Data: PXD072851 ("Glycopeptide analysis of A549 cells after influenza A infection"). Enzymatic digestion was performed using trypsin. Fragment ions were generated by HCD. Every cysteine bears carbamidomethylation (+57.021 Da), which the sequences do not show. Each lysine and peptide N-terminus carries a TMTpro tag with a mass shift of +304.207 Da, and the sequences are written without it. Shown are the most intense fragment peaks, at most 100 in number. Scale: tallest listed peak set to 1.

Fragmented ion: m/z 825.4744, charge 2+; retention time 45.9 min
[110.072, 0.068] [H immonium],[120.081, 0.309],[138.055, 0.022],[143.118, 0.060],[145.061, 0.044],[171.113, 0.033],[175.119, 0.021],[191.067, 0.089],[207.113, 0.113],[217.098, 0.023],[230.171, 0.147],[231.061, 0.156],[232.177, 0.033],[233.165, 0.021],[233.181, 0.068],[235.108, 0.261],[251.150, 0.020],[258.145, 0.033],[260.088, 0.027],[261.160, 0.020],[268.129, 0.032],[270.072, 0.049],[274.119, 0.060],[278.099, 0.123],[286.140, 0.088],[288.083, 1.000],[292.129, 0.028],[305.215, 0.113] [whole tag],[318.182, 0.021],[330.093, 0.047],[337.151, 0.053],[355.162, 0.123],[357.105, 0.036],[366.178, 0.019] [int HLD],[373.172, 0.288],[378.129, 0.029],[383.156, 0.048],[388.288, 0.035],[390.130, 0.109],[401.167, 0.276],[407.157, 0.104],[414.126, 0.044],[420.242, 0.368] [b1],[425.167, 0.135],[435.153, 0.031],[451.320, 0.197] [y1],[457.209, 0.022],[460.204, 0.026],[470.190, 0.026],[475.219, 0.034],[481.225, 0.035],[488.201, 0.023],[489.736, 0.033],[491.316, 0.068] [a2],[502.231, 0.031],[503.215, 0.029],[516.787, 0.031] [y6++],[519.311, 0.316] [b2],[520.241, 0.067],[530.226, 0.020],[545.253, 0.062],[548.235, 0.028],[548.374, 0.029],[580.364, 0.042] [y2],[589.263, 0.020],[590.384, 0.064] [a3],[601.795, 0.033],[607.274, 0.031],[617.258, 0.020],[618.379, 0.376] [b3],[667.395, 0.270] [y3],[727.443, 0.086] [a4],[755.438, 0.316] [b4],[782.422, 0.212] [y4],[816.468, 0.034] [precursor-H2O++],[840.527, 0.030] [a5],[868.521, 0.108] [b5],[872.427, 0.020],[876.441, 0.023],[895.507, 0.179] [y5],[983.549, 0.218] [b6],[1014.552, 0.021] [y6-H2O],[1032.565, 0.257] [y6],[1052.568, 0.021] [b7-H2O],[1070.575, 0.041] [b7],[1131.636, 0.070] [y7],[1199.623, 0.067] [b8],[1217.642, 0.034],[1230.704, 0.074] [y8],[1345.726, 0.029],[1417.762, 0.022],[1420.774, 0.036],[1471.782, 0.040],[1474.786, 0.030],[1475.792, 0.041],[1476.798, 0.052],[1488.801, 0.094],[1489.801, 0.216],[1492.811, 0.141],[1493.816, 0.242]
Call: DVVHLDSEK, probability 99%
Modifications: only the fixed ones
Formula: C60[13C]14H122N14[15N]4O23
Calculated mass: 1648.9281 Da
Cleavages seen: 8 of 8
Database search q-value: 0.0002
Order not shown by the fragments: none